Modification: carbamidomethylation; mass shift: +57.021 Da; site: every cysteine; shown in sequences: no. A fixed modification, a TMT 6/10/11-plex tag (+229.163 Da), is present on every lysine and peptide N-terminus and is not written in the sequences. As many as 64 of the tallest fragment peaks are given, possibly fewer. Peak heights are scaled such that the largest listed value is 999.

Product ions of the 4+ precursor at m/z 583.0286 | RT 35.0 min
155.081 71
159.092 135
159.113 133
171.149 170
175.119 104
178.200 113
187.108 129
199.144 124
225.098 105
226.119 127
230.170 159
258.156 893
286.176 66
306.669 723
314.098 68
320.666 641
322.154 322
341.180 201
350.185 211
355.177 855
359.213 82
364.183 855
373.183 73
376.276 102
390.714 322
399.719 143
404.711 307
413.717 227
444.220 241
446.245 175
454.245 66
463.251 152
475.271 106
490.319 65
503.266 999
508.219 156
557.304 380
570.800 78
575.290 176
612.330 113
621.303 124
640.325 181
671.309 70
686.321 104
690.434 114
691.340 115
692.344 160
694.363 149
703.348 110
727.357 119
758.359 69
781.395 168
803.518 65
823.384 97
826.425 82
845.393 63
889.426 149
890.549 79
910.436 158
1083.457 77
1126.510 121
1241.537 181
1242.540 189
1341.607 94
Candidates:
* ESGHSVVVDSEESHLADM[+15.9949]R | secure, 99%
PTMs: oxidation on M18 | Mass error: -0.1 ppm | Explained intensity: 71% | Measured neutral mass: 2328.085 Da | Residues whose order the peaks leave open: V8-E12, A16-D17
Peak annotations: 159.113 [internal-SV-CO]; 171.149 [internal-VV-CO]; 175.119 [y1+]; 187.108 [internal-SV]; 199.144 [internal-VV]; 225.098 [internal-HS]; 230.170 [tag ion]; 258.156 [y2-CH4SO+]; 286.176 [internal-SVV]; 320.666 [b4++]; 322.154 [y2+]; 355.177 [b5-H2O++]; 359.213 [b1+]; 364.183 [b5++]; 373.183 [y3-CH4SO+]; 404.711 [b6-H2O++]; 413.717 [b6++]; 444.220 [y4-CH4SO+]; 446.245 [b2+]; 454.245 [b7-H2O++]; 463.251 [b7++]; 475.271 [a3+]; 503.266 [b3+]; 508.219 [y4+]; 557.304 [y5-CH4SO+]; 612.330 [a4+]; 621.303 [y5+]; 640.325 [b4+]; 694.363 [y6-CH4SO+]; 727.357 [b5+]; 758.359 [y6+]; 781.395 [y7-CH4SO+]; 826.425 [b6+]; 845.393 [y7+]; 910.436 [y8-CH4SO+]; 1126.510 [y10-CH4SO+]; 1241.537 [y11-CH4SO+]; 1242.540 [y11-CH4SO+ M+1]

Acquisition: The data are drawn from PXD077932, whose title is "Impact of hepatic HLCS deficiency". Origin (species): Mus musculus. Conditions of this sample: run type: fraction series; material: liver; genotype: Hlcs floxed; time: 24 h fasted; tmt mix: eGFP-injected control and iCre-injected Hlcs liver knockout; fraction: 16. The protein sample was treated with trypsin for digestion. The mass spectrometer used was Orbitrap Fusion Lumos, with HCD as the fragmentation method.